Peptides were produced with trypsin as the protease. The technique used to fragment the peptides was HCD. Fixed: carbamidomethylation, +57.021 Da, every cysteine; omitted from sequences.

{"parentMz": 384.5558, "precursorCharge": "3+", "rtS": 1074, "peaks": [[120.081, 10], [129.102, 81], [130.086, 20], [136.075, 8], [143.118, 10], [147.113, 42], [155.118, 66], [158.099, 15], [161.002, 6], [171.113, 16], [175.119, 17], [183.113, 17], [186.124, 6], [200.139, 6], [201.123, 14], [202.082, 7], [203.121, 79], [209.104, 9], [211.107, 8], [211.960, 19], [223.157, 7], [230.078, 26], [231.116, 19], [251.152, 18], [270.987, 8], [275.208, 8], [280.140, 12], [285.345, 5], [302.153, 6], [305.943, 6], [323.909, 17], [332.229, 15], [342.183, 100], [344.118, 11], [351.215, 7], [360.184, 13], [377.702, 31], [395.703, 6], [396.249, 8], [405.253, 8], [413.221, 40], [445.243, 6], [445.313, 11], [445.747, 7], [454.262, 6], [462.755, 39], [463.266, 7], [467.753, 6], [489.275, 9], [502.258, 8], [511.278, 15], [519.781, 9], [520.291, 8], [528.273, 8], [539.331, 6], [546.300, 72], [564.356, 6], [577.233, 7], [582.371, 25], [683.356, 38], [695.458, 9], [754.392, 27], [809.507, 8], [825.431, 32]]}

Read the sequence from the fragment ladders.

The uncharged mass of the precursor at m/z 384.5558 (3+) is 1150.646 Da.

Take water plus a proton (19.018) as the start and read the y series from the C-terminus:
y1 147.113: +128.095 = K
y2 275.208: +128.095 = K
y3 332.229: +57.021 = G
y4 445.313: +113.084 = L/I
y5 582.371: +137.058 = H
y6 695.458: +113.087 = L/I
Going from the last y ion to the whole peptide (MH+): 456.19 = an unassigned stretch

The steps fix <456.19>LHLGKK, where a mass stands for residues that they leave open. Mass does not tell L from I, so L stands for either.

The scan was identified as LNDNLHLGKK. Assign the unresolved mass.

LNDN accounts for the 456.19 gap (calc. 456.197).
The peptide's calculated mass is 1150.646 Da.

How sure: 0.99
Fragment matches:
ion	m/z
y1-H2O	129.102
y1-NH3	130.086
y1	147.113
a2	200.139
b2-NH3	211.107
y2	275.208
y3	332.229
y7++	405.253
y4	445.313
y9-NH3++	511.278
y5	582.371
y6	695.458
Probable co-eluting peptide: VMVAAHGNSLR (3+, m/z 385.54): y1 175.119, b2 231.116, y4 489.275, y5 546.300, y6 683.356, y7 754.392, y8 825.431